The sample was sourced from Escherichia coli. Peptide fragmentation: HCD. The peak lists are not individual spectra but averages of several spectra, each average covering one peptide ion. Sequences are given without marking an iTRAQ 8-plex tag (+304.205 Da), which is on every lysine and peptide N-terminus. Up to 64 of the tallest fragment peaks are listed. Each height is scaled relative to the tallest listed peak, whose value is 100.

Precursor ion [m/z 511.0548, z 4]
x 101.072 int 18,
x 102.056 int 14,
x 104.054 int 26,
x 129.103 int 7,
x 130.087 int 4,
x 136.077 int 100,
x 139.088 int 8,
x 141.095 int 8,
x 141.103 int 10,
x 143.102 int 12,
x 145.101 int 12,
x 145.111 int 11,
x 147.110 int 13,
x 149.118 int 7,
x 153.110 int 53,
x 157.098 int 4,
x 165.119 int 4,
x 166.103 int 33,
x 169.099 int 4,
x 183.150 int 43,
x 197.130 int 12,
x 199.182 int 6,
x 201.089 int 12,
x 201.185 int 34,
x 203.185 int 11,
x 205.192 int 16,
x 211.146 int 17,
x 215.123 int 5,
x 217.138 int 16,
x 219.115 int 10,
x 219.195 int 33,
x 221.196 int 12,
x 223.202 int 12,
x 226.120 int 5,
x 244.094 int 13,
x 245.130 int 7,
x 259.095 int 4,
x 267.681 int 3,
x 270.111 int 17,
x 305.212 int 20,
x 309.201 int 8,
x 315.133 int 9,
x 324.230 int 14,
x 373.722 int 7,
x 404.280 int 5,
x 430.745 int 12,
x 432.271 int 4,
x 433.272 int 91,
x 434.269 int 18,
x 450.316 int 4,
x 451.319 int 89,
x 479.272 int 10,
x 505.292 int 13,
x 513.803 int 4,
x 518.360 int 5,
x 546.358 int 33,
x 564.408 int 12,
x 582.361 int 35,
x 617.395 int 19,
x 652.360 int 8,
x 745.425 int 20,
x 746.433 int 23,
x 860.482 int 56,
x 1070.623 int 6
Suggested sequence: QIAENPILLYMK
Chance of being right: 99%
Lower-ranked matches: n/a
PTMs: only the fixed ones
Elemental formula: C80[13C]14H157N21[15N]2O24S
Calculated mass: 2040.1903 Da
Share of listed intensity explained: 59%
Bond coverage: 9 of 11
From protein: Glutaredoxin 4 (grxD, P0AC69)
Residues: 11-22
Protein's organism: Escherichia coli
Interpreted peaks:
- 136.077: Imm-Y
- 433.272: b1
- 451.319: y1
- 860.482: b5
- 183.150: int(PI-CO)
- 582.361: y2
- 546.358: b2
- 104.054: Imm-M
- 746.433: b4
- 305.212: tag ion
- 745.425: y3
- 617.395: b3
- 434.269: b1 M+1
- 101.072: Imm-Q
- 211.146: int(PI)
- 102.056: Imm-E
- 324.230: int(PIL)
- 244.094: int(EN)
- 201.089: int(AE)
- 315.133: int(AEN)
- 1070.623: b7
- 518.360: a2